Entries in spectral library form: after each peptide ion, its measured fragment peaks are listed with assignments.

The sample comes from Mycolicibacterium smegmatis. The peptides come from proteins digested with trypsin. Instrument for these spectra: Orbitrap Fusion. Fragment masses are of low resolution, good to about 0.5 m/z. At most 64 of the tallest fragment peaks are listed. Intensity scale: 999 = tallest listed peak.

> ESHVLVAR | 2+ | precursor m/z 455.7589
129.11 290
130.08 139
133.00 383
138.17 65
143.10 86
144.05 95
147.16 132
153.10 48
157.19 45 y(1)-H2O
158.10 48 y(1)-NH3
161.07 83
166.08 47
171.09 221
175.08 250 y(1)
185.18 124
197.26 65
199.08 482 b(2)-H2O
200.17 68
208.14 44
209.15 196
212.15 72
213.17 113
214.15 110
225.13 146
226.12 64
227.10 147
229.19 162
230.17 222
231.01 49
237.13 158
244.11 131
245.06 67
246.06 97 y(2)
262.08 652
290.06 426
294.18 269
301.19 182
336.19 430 b(3)-H2O
345.18 180 y(3)
347.82 265 y(6)^2
354.19 208 b(3)
365.22 217
372.25 238
403.25 148
435.21 96 b(4)-H2O
436.24 190
443.25 312
444.35 125
446.92 120 prec-H2O^2
458.32 946 y(4)
459.34 163 y(4) 13C
507.29 197
508.21 91
548.29 58 b(5)-H2O
556.44 362
557.38 999 y(5)
558.40 177 y(5) 13C
566.40 51 b(5)
620.40 136
621.38 57
668.35 43
685.39 80
694.47 96 y(6)
695.33 45 y(6) 13C
Certainty: firm, 99%